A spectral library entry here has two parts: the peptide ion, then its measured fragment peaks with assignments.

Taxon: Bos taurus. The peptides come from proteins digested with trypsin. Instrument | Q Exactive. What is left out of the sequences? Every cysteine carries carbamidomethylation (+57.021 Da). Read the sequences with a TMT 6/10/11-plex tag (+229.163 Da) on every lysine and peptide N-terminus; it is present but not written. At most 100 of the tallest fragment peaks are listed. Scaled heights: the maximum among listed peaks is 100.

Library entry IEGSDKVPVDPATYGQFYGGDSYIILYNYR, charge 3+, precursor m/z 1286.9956
x=101.072 y=2 <imm Q>
x=110.072 y=4
x=120.081 y=3 <imm F>
x=136.076 y=10 <imm Y>
x=138.055 y=14
x=141.102 y=2 <internal PA-CO>
x=158.092 y=2 <y1-NH3+>
x=159.091 y=3
x=168.066 y=4
x=169.097 y=3 <internal PA>
x=173.150 y=2
x=175.119 y=8 <y1+>
x=175.156 y=2
x=186.088 y=2 <internal GQ>
x=188.160 y=3
x=204.087 y=6
x=229.167 y=2
x=230.170 y=42 <tag ion>
x=248.180 y=10
x=252.134 y=2 <internal PAT-H2O>
x=270.145 y=3 <internal PAT>
x=312.156 y=3 <internal PVD>
x=313.244 y=2
x=315.259 y=6 <a1+>
x=321.156 y=2 <y2-NH3+>
x=338.183 y=2 <y2+>
x=343.254 y=9 <b1+>
x=349.152 y=2 <internal YGQ>
x=376.275 y=3
x=429.339 y=2 <internal KV-CO>
x=435.198 y=2 <y3-NH3+>
x=452.224 y=5 <y3+>
x=457.332 y=2 <internal KV>
x=472.297 y=8 <b2+>
x=473.325 y=3
x=529.317 y=2 <b3+>
x=544.322 y=2
x=544.822 y=11 <b6++>
x=580.358 y=13
x=593.856 y=2
x=594.355 y=24 <b7++>
x=615.287 y=7 <y4+>
x=642.880 y=3 <b8++>
x=678.420 y=5
x=692.415 y=10 <b9++>
x=728.371 y=10 <y5+>
x=731.377 y=17 <b5+>
x=740.916 y=2 <b10-H2O++>
x=749.428 y=11
x=749.929 y=100 <b10++>
x=765.358 y=2
x=768.484 y=5
x=798.451 y=3 <b11++>
x=819.969 y=2
x=833.973 y=6 <b12++>
x=841.458 y=8 <y6+>
x=845.457 y=2
x=862.488 y=2
x=875.497 y=4 <b13-H2O++>
x=884.503 y=5 <b13++>
x=931.509 y=2
x=932.504 y=2
x=954.542 y=3 <y7+>
x=955.533 y=2
x=957.026 y=2 <b14-H2O++>
x=966.035 y=2 <b14++>
x=966.526 y=3
x=994.540 y=3 <b15++>
x=1002.582 y=2
x=1003.574 y=4
x=1027.561 y=2
x=1030.579 y=2
x=1031.591 y=3
x=1032.574 y=2
x=1033.599 y=2
x=1044.567 y=2
x=1058.574 y=8 <b16++>
x=1088.637 y=7 <b6+>
x=1117.612 y=3 <y8+>
x=1132.099 y=3 <b17++>
x=1156.608 y=2
x=1159.705 y=3 <a7+>
x=1181.573 y=2
x=1187.704 y=12 <b7+>
x=1189.697 y=2
x=1204.637 y=15 <y9+>
x=1280.977 y=2 <precursor-H2O+++>
x=1319.668 y=2 <y10+>
x=1328.159 y=2 <b21++>
x=1341.727 y=4
x=1342.727 y=5
x=1376.679 y=3 <y11+>
x=1383.843 y=2
x=1433.705 y=11 <y12+>
x=1498.852 y=10 <b10+>
x=1510.256 y=2
x=1596.768 y=8 <y13+>
x=1743.848 y=3 <y14+>
x=1744.841 y=4 <y14+ 13C>
x=1928.891 y=2
Reliability: confident

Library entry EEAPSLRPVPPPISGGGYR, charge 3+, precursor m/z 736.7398
x=101.071 y=5
x=102.055 y=5 <imm E>
x=110.072 y=20
x=112.087 y=20 <imm R-NH3>
x=115.087 y=18
x=116.071 y=7
x=120.081 y=8
x=133.043 y=4
x=136.076 y=36 <imm Y>
x=157.109 y=5 <y1-H2O+>
x=157.134 y=4
x=158.092 y=12 <y1-NH3+>
x=169.133 y=13 <internal PV-CO>
x=173.149 y=5
x=175.119 y=37 <y1+>
x=175.156 y=9
x=183.149 y=5
x=185.091 y=7 <internal PS>
x=188.160 y=10
x=193.097 y=5
x=195.113 y=5 <internal PP>
x=197.128 y=5 <internal PV>
x=230.170 y=100 <tag ion>
x=248.180 y=18
x=253.166 y=6
x=321.155 y=6 <y2-NH3+>
x=331.217 y=11 <a1+>
x=359.212 y=26 <b1+>
x=376.275 y=25
x=386.260 y=5
x=430.249 y=12
x=437.252 y=10
x=452.237 y=17 <y9++>
x=460.269 y=6
x=473.334 y=27
x=488.254 y=23 <b2+>
x=492.789 y=8
x=499.270 y=9
x=500.763 y=16 <y10++>
x=506.784 y=37 <b7++>
x=531.297 y=5 <a3+>
x=546.796 y=6 <b8-NH3++>
x=554.321 y=5
x=555.313 y=5 <b8++>
x=559.292 y=33 <b3+>
x=562.286 y=19
x=568.322 y=4
x=586.414 y=18
x=588.321 y=20
x=590.279 y=54
x=590.847 y=19
x=596.273 y=7 <y6+>
x=604.845 y=31 <b9++>
x=645.350 y=5
x=646.340 y=5
x=653.378 y=6 <b10++>
x=657.451 y=5
x=675.344 y=4
x=701.898 y=5 <b11++>
x=704.371 y=5
x=709.354 y=32
x=723.905 y=5
x=725.364 y=6 <b5-H2O+>
x=726.732 y=4
x=730.733 y=9 <precursor-H2O+++>
x=743.375 y=18 <b5+>
x=792.969 y=4
x=806.416 y=13 <y8+>
x=806.970 y=7 <b13++>
x=807.434 y=7
x=825.464 y=6 <y16++>
x=828.465 y=5 <a6+>
x=850.480 y=6 <b14++>
x=856.453 y=11 <b6+>
x=860.977 y=14 <y17++>
x=861.478 y=17 <y17++ 13C>
x=873.488 y=9
x=885.534 y=8
x=886.417 y=6
x=887.430 y=25
x=903.465 y=19 <y9+>
x=907.504 y=4 <b16++>
x=925.497 y=11 <y18++>
x=936.015 y=8 <b17++>
x=983.497 y=11 <y10-NH3+>
x=990.020 y=4
x=990.521 y=7
x=995.537 y=16 <b7-NH3+>
x=1000.519 y=55 <y10+>
x=1004.058 y=5
x=1017.536 y=9 <b18++>
x=1024.562 y=5
x=1026.050 y=10
x=1026.541 y=52
x=1028.556 y=5
x=1074.555 y=5
x=1191.662 y=5 <b9-NH3+>
x=1196.642 y=42 <y12+>
x=1315.711 y=6
x=1316.716 y=11
Reliability: confident